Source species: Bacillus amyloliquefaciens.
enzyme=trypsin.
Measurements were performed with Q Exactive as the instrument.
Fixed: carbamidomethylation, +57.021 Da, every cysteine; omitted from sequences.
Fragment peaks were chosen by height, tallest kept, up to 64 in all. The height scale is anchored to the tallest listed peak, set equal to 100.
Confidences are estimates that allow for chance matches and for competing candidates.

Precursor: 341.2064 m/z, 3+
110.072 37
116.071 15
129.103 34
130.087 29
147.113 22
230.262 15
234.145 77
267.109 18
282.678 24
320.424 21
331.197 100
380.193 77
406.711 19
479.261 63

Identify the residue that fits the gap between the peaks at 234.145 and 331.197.
The spacing comes out at 97.052. That corresponds to proline (P), residue mass 97.053.

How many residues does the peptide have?
Number of residues: 9.

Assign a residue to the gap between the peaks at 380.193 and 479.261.
Observed 99.068, residue mass 99.068, matched to valine (V).

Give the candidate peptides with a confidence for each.
IEHVLVPSK (prob. 0.99)

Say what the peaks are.
110.072  immonium H
129.103  y1-H2O
130.087  y1-NH3
147.113  y1
234.145  y2
267.109  internal EH
331.197  y3
380.193  b3
479.261  b4